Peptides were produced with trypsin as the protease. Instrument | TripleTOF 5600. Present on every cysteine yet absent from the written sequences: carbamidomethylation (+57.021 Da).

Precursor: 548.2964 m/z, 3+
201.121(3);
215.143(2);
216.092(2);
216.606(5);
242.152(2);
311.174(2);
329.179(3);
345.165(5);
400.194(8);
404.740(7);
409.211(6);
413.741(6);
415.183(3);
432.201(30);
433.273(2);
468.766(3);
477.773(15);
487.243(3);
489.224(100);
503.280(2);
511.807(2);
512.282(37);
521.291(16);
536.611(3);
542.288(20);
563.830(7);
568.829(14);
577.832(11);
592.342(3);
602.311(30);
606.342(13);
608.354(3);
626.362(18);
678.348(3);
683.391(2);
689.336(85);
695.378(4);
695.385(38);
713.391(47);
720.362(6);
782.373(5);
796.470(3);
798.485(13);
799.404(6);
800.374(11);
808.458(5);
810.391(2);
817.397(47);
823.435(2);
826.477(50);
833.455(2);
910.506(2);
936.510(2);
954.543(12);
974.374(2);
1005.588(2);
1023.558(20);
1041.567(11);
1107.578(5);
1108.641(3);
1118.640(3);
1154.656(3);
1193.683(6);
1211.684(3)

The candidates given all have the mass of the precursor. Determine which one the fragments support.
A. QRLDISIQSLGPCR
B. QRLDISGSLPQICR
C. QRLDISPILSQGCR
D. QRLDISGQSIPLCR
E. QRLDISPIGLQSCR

QRLDISIQSLGPCR, labeled A. Matched b and y ions stand at 19 for A, 2 for B, 2 for C, 2 for D and 2 for E.

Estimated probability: 98%
Annotation: 216.61 (y3^2+), 242.15 (int. IQ), 400.19 (y7-H2O^2+), 404.74 (b7-H2O^2+), 409.21 (y7^2+), 413.74 (b7^2+), 415.18 (y3-NH3), 432.20 (y3), 468.77 (b8-H2O^2+), 477.77 (b8^2+), 489.22 (y4), 512.28 (b9-H2O^2+), 521.29 (b9^2+), 542.29 (prec-H2O^3+), 568.83 (b10-H2O^2+), 577.83 (b10^2+), 602.31 (y5), 606.34 (b11^2+), 608.35 (b5-H2O), 626.36 (b5), 689.34 (y6), 695.39 (b6-H2O), 713.39 (b6), 798.49 (a7), 800.37 (y7-NH3), 808.46 (b7-H2O), 817.40 (y7), 826.48 (b7), 936.51 (b8-H2O), 954.54 (b8), 1023.56 (b9-H2O), 1041.57 (b9), 1154.66 (b10), 1193.68 (b11-H2O), 1211.68 (b11)